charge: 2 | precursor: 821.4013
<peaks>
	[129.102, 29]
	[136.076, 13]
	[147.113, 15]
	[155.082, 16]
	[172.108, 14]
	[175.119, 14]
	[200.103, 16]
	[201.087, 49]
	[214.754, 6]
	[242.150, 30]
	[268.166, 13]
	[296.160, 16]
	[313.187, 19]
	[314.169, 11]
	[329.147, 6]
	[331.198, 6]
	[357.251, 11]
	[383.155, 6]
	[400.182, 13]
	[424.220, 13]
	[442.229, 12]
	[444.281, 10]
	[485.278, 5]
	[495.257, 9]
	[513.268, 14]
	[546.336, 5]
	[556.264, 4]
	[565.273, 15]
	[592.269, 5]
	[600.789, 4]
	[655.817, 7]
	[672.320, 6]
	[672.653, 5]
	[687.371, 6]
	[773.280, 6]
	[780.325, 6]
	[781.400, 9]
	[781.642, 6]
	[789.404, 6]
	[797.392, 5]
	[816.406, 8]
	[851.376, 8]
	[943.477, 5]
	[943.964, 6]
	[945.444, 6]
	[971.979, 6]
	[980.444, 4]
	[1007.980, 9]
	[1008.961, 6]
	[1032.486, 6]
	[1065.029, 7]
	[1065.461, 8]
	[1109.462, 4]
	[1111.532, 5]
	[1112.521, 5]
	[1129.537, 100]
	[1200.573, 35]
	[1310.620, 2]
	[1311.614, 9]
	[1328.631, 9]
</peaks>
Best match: EAIQAPSEENESPLK
Assignment confidence: secure
Alternatives: none
Modifications: none; Chemical formula: C69H112N18O28; Precursor error: -0.8 ppm; Explained intensity: 69%; Bond coverage: 11 of 14; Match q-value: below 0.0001
Marked peaks:
y1-H2O: 129.102
y1: 147.113
int(QA-CO): 172.108
int(QA): 200.103
b2: 201.087
int(IQ): 242.150
b3-H2O: 296.160
int(AIQ): 313.187
b3: 314.169
y3: 357.251
b4-H2O: 424.220
b4: 442.229
y4: 444.281
b5-H2O: 495.257
b5: 513.268
y10-H2O^2: 556.264
y10^2: 565.273
y11^2: 600.789
y12-H2O^2: 655.817
y6: 687.371
y7: 816.406
y8: 945.444
y9: 1032.486
y10-H2O: 1111.532
y10-NH3: 1112.521
y10: 1129.537
y11: 1200.573
y12-H2O: 1310.620
y12-NH3: 1311.614
y12: 1328.631

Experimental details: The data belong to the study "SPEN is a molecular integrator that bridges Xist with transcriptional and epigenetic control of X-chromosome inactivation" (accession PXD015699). The material is from Mus musculus. enzyme=trypsin. The spectra come from Q Exactive HF-X, and fragmentation was by HCD.